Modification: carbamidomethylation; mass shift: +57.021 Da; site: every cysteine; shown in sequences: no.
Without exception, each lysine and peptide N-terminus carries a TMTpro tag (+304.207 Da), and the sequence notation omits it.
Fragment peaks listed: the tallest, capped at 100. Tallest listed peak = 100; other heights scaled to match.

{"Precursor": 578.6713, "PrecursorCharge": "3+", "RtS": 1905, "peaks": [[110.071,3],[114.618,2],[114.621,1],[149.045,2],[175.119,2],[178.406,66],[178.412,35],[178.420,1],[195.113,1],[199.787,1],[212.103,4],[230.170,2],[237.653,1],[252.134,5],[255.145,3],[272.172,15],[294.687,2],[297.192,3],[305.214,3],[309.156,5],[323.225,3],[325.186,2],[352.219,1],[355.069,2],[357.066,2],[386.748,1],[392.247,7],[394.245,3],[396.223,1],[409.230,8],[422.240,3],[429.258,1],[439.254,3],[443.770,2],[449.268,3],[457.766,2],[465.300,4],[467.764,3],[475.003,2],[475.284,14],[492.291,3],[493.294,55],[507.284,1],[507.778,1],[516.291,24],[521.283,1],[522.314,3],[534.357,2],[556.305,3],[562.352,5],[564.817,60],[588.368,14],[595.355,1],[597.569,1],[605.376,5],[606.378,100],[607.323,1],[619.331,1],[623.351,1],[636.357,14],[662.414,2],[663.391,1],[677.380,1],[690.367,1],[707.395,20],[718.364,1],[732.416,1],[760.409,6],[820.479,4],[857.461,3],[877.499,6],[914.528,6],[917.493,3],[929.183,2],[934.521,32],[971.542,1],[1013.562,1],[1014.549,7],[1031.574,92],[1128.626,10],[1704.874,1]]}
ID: STLPPGGLANLHPR, 99%
Modified residues: only the fixed ones
Elemental formula: C71[13C]7H129N21[15N]2O21
Precursor mass error: +0.7 ppm
Share of listed intensity explained: 75%
Bonds covered: 13 of 13
Protein: E3 ubiquitin-protein ligase HECTD1 (HECTD1, Q9ULT8)
Measured neutral mass: 1732.992 Da
Specificity: one end was not made by the enzyme
Residues the ladder does not order: none
Labelled peaks: 175.119: y1; 272.172: y2; 409.230: y3; 522.314: y4; 636.357: y5; 707.395: y6; 820.479: y7; 877.499: y8; 439.254: y8 2+; 934.521: y9; 467.764: y9 2+; 1031.574: y10; 516.291: y10 2+; 1128.626: y11; 564.817: y11 2+; 392.247: b1; 493.294: b2; 606.378: b3; 914.528: b7; 255.145: y2-NH3; 619.331: y5-NH3; 690.367: y6-NH3; 917.493: y9-NH3; 1014.549: y10-NH3; 507.778: y10-NH3 2+; 556.305: y11-NH3 2+; 475.284: b2-H2O; 588.368: b3-H2O; 465.300: a2; 195.113: int(PP); 212.103: int(PGG); 252.134: int(PPG); 309.156: int(PPGG); 325.186: int(PGGL); 396.223: int(PGGLA); 422.240: int(PPGGL); 110.071: immonium H; 305.214: tag ion

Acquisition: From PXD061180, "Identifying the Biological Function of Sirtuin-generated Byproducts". The sample was obtained from Homo sapiens. Digest: trypsin. These are HCD spectra acquired on Orbitrap Fusion Lumos.